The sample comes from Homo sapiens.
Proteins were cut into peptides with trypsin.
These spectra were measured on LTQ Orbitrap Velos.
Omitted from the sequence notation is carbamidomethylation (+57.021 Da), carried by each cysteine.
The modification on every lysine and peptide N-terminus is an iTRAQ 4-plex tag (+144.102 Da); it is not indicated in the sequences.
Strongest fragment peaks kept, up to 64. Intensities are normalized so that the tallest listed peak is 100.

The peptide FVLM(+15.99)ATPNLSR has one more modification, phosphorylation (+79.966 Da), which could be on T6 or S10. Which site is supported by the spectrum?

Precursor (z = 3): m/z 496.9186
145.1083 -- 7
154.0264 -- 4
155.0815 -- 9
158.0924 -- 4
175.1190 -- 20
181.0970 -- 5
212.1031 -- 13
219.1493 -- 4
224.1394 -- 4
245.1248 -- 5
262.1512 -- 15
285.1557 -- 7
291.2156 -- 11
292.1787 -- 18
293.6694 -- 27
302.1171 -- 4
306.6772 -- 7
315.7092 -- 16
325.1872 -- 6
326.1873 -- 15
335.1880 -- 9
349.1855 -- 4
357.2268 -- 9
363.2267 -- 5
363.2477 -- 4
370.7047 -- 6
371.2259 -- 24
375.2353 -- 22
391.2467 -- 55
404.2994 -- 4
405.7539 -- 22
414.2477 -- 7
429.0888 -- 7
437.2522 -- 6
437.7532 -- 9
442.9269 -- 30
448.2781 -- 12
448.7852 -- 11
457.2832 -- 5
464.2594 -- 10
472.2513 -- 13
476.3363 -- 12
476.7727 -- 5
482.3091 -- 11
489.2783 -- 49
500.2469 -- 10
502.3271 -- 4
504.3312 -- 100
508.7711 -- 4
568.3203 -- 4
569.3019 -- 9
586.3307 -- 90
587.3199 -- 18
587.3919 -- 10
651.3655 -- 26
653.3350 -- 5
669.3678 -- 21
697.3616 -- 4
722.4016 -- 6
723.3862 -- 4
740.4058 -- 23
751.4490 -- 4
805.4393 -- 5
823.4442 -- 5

It sits on T6: FVLM(+15.99)AT(+79.97)PNLSR. y(5)^2+ at 293.6694, y(4) at 489.2783 and y(5) at 586.3307 can be matched with the modification on T6, but not with it on S10.

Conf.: 99%
Assigned peaks: intact tag 145.11; y(1)-NH3 158.09; y(1) 175.12; int(PN) 212.10; y(2)-NH3 245.12; y(2) 262.15; y(5)-NH3^2+ 285.16; b(1) 292.18; y(5)^2+ 293.67; int(PNL) 325.19; y(6)-H3PO4^2+ 335.19; y(3)-H2O 357.23; a(2) 363.25; y(7)-H3PO4^2+ 370.70; y(3) 375.24; b(2) 391.25; parent-H3PO4^3+ 464.26; y(4)-NH3 472.25; a(3) 476.34; y(4) 489.28; b(3) 504.33; y(5)-H2O 568.32; y(5)-NH3 569.30; y(5) 586.33; b(4) 651.37; y(6)-H3PO4 669.37; b(5) 722.40; y(7)-H3PO4 740.41; b(6)-H3PO4 805.44